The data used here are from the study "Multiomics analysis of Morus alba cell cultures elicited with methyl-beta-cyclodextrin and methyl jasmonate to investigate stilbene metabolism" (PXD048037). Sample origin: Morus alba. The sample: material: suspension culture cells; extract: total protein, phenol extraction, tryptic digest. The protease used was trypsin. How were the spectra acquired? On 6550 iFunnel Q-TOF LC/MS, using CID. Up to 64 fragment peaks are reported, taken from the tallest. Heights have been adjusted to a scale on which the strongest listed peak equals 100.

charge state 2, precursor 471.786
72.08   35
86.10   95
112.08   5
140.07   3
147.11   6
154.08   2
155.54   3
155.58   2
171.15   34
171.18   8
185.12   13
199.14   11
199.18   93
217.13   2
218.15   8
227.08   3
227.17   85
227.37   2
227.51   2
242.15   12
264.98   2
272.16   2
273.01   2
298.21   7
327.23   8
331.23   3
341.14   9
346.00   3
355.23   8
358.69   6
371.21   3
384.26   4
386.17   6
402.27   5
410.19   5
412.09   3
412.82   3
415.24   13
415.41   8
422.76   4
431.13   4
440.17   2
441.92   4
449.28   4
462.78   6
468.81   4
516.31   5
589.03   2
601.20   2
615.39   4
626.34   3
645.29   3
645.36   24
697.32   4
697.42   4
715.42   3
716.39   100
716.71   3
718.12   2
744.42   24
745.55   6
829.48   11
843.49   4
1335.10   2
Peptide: LLAGGEALAK, 0.99
Monoisotopic mass: 941.5546 Da
Matched intensity: 64%
Bond coverage: 8 of 9
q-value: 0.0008
Protein match: Ureidoglycolate hydrolase (L484_016363, W9QEA9)
Precursor neutral mass: 941.557 Da
Marked peaks: 86.10 [imm. L/I] | 147.11 [y1] | 199.18 [a2] | 218.15 [y2] | 227.17 [b2] | 242.15 [LAG internal] | 298.21 [b3] | 331.23 [y3] | 355.23 [b4] | 358.69 [y8^2] | 384.26 [y4-H2O] | 402.27 [y4] | 415.24 [y9^2] | 462.78 [parent-H2O^2] | 645.36 [y7] | 716.39 [y8] | 829.48 [y9]